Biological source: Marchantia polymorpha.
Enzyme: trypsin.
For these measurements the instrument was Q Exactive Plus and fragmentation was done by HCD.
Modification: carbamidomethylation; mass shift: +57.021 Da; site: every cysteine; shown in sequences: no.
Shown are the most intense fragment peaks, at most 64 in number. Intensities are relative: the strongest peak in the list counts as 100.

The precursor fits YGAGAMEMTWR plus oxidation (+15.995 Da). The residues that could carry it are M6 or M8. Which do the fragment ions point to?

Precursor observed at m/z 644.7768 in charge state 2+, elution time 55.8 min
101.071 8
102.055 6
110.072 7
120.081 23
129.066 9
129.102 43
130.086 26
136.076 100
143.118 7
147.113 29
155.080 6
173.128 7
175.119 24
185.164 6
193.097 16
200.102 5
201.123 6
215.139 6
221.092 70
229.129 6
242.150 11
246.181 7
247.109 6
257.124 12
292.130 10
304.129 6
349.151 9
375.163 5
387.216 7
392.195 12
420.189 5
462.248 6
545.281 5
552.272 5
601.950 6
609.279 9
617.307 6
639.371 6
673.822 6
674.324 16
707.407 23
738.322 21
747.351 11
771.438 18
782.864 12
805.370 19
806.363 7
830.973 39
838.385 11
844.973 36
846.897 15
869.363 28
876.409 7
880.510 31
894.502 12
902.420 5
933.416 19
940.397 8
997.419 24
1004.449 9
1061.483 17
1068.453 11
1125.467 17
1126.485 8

Modification site M8, peptide YGAGAMEM(ox)TWR. The evidence from y4 at 609.279 and y5 at 738.322 fits M8 and not M6.

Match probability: 0.99
Annotated peaks: 102.055 is imm(E), 136.076 is imm(Y), 175.119 is y1, 193.097 is a2, 200.102 is internal-AGA, 221.092 is b2, 257.124 is internal-GAGA, 292.130 is b3, 349.151 is b4, 392.195 is a5, 420.189 is b5, 462.248 is y3, 545.281 is y4-CH4SO, 609.279 is y4, 674.324 is y5-CH4SO, 738.322 is y5, 805.370 is y6-CH4SO, 869.363 is y6, 940.397 is y7, 997.419 is y8, 1061.483 is y10-CH4SO, 1068.453 is y9, 1125.467 is y10